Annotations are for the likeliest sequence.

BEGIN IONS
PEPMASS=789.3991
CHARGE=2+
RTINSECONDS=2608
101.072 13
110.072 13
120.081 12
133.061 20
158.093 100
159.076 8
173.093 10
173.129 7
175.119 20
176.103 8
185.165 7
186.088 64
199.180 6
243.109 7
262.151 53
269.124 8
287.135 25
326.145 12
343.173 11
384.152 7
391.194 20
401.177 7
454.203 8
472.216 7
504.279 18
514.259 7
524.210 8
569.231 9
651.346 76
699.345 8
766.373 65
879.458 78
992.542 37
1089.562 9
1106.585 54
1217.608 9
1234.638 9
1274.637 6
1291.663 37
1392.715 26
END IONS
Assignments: 175.119 is y1 | 262.151 is y2 | 391.194 is y3 | 504.279 is y4 | 651.346 is y5 | 766.373 is y6 | 879.458 is y7 | 992.542 is y8 | 1106.585 is y9 | 1234.638 is y10 | 1291.663 is y11 | 1392.715 is y12 | 186.088 is b2 | 287.135 is b3 | 472.216 is b5 | 699.345 is b7 | 1089.562 is y9-NH3 | 1217.608 is y10-NH3 | 1274.637 is y11-NH3 | 269.124 is b3-H2O | 326.145 is b4-H2O | 454.203 is b5-H2O | 569.231 is b6-NH3 | 158.093 is a2 | 159.076 is int. TG | 173.093 is int. AT | 243.109 is int. QN | 401.177 is int. TGQN | 101.072 is immonium Q | 120.081 is immonium F
Suggested sequence: [+57.0215]-GATGQNLLDFLESR (likely)

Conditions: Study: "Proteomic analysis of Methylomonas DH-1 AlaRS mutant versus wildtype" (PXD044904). The sample was obtained from Methylomonas sp. Recorded for this sample: strain: DH-1; material: cells; medium: nitrate mineral salts medium with 20% methane. Protease used: trypsin. Instrument used: Q Exactive Plus. Fragmentation used: HCD.